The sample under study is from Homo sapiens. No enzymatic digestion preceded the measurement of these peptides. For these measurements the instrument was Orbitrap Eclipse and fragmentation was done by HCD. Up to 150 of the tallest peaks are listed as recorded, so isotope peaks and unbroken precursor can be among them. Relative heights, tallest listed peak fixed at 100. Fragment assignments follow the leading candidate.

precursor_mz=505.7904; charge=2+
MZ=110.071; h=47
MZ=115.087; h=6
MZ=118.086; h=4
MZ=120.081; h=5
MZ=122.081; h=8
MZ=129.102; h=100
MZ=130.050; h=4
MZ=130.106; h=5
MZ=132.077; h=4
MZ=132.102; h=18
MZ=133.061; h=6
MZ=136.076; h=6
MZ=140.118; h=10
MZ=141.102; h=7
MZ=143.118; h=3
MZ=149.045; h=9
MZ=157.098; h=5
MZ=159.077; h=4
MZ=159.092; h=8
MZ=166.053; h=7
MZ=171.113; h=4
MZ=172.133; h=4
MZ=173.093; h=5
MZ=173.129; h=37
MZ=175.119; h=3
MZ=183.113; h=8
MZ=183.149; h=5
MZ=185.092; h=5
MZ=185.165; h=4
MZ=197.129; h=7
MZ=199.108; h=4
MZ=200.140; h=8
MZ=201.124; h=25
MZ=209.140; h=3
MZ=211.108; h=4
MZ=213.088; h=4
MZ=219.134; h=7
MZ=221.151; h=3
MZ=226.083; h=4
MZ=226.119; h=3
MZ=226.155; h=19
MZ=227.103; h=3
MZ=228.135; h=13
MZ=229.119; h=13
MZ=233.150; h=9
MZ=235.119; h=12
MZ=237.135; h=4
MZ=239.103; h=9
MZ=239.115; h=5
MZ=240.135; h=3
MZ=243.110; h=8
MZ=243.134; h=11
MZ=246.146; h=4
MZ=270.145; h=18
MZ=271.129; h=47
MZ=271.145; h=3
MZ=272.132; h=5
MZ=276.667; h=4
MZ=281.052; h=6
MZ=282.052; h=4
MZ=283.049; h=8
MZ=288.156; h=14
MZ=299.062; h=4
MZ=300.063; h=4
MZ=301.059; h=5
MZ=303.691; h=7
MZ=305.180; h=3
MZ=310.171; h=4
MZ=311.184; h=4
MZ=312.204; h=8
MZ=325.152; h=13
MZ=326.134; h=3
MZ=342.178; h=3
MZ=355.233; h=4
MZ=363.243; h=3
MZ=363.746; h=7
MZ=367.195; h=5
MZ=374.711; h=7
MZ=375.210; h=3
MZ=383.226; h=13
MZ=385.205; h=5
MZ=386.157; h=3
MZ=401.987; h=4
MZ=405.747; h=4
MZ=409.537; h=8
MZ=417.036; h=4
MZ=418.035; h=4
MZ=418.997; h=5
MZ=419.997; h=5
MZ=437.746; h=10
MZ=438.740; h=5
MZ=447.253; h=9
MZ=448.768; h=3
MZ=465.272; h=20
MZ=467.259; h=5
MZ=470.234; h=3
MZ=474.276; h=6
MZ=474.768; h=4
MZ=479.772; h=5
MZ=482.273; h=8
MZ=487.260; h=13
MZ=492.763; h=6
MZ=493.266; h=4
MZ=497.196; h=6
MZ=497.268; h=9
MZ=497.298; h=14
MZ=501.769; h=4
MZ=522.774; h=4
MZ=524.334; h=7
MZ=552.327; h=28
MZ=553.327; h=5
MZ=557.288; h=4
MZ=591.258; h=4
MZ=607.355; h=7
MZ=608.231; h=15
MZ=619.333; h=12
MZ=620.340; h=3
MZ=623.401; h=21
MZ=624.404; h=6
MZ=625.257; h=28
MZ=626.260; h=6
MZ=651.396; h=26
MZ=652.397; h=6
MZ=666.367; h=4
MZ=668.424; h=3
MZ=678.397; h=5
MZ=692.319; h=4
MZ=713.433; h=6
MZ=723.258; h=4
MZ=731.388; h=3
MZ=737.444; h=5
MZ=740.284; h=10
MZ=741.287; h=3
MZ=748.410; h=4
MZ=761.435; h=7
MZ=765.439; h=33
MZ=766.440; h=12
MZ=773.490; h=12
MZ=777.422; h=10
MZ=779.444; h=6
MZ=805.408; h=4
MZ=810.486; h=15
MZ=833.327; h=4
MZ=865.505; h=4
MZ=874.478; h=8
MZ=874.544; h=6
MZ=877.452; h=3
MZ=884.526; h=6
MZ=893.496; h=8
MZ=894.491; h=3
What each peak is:
y1: 118.09
y2-H2O: 228.14
y2-NH3: 229.12
y2: 246.15
b5++: 276.67
b3: 311.18
y3-H2O: 342.18
b7-NH3++: 374.71
b7-NH3++ 13C: 375.21
b7++: 383.23
b8-NH3++: 438.74
b8++: 447.25
a5: 524.33
b5: 552.33
b5 13C: 553.33
a6: 623.40
a6 13C: 624.40
b6: 651.40
b6 13C: 652.40
a7: 737.44
b7-NH3: 748.41
b7: 765.44
b7 13C: 766.44
a8: 865.51
b8: 893.50
Top hit: GPRLQVNQV
Match confidence: 0.90
Modifications: none
Error: -0.6 ppm
Share of listed intensity explained: 19%
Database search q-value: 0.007
Protein match: Ubiquitin carboxyl-terminal hydrolase 9X (USP9X, Q93008)
Protein positions: 801-809
Taxon: Homo sapiens